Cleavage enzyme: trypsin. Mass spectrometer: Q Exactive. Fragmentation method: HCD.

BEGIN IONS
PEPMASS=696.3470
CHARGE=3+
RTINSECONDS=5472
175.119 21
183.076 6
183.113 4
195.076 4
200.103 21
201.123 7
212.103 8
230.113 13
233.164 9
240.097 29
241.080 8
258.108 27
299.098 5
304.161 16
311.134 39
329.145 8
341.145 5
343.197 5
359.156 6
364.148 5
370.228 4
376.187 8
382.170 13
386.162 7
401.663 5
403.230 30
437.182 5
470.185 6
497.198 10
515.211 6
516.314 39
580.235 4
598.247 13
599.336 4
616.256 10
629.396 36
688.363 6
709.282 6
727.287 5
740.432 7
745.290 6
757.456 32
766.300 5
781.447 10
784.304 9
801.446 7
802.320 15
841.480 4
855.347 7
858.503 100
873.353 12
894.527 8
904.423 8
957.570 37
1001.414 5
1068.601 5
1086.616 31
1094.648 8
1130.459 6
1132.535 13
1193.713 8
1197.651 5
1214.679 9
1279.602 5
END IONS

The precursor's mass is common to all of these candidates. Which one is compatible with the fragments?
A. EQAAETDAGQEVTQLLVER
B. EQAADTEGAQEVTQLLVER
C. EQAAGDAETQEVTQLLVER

Pick B, EQAADTEGAQEVTQLLVER. Totals of matched b and y ions: 16 for A, 18 for B and 15 for C.

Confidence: 99%
Peak assignments:
* 175.119 = y1
* 304.161 = y2
* 403.230 = y3
* 516.314 = y4
* 629.396 = y5
* 757.456 = y6
* 858.503 = y7
* 957.570 = y8
* 1086.616 = y9
* 1214.679 = y10
* 258.108 = b2
* 329.145 = b3
* 515.211 = b5
* 616.256 = b6
* 802.320 = b8
* 873.353 = b9
* 1001.414 = b10
* 1130.459 = b11
* 740.432 = y6-NH3
* 370.228 = y6-H2O^2
* 841.480 = y7-NH3
* 1068.601 = y9-H2O
* 1197.651 = y10-NH3
* 240.097 = b2-H2O
* 241.080 = b2-NH3
* 311.134 = b3-H2O
* 382.170 = b4-H2O
* 497.198 = b5-H2O
* 598.247 = b6-H2O
* 727.287 = b7-H2O
* 784.304 = b8-H2O
* 855.347 = b9-H2O
* 230.113 = a2
* 183.113 = VT-H2O internal
* 200.103 = QA internal
* 201.123 = VT internal
* 343.197 = TQL internal
* 359.156 = AADT internal
Likely interfering peptide: IFDIDEAEEAIK/2 at m/z 696.85, with b3 376.187, y8 904.423, y10 1132.535, y11 1279.602